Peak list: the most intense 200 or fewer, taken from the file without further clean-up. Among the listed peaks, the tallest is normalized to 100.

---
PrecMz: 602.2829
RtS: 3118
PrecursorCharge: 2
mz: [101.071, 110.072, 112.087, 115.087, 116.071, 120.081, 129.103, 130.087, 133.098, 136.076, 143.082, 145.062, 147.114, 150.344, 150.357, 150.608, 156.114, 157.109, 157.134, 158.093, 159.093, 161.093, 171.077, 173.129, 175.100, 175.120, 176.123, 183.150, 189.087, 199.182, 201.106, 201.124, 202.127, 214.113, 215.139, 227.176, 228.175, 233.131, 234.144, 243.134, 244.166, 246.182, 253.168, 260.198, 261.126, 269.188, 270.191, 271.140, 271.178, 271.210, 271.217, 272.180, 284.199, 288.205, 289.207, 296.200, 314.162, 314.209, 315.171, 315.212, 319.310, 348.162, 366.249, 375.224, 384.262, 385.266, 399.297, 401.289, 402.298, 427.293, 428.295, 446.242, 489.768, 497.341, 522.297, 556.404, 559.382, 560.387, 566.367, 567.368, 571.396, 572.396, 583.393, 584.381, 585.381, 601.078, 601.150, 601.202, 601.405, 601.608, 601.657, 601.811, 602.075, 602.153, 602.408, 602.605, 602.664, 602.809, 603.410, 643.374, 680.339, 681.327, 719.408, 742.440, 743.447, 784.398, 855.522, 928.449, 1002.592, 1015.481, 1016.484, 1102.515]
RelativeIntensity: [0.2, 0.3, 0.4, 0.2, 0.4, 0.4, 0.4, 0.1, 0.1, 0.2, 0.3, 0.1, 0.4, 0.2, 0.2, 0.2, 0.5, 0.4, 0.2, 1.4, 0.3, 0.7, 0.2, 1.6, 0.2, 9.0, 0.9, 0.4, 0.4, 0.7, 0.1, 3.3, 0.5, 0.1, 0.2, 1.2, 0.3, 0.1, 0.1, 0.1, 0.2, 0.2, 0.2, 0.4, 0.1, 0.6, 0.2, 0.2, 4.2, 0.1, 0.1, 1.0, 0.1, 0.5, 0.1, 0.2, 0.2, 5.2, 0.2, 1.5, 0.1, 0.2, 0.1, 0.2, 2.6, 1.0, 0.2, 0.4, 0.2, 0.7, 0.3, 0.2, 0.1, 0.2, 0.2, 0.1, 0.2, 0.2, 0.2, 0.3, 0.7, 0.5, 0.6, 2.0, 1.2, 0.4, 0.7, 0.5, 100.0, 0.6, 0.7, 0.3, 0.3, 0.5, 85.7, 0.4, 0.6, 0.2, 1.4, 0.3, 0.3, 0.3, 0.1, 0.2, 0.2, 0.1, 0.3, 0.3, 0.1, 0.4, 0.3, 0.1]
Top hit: TSSGSDFFDLK (probable)
Modifications: none
Elemental formula: C53H78N12O20
Monoisotopic mass: 1202.5455 Da
Backbone bonds with an ion: 8 of 10
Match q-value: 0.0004
Protein's organism: Saccharomyces cerevisiae
Stretches of unproven order: G4-S5, D6-F7
Peak labels: y1 at 147.11; y2 at 260.20; y3 at 375.22; y4 at 522.30; y6 at 784.40; y8 at 928.45; y9 at 1015.48; y10 at 1102.52; b2 at 189.09; y1-H2O at 129.10; y1-NH3 at 130.09; b2-H2O at 171.08; a2 at 161.09; immonium F at 120.08; y9 isotope at 1016.48

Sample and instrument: The analysed material came from Saccharomyces cerevisiae. Recorded for this sample: material: mitochondria; genotype: wild type; method: Orbitrap Exploris 480, DDA positive mode. Peptides were produced with trypsin as the protease. How were the ions fragmented? By HCD.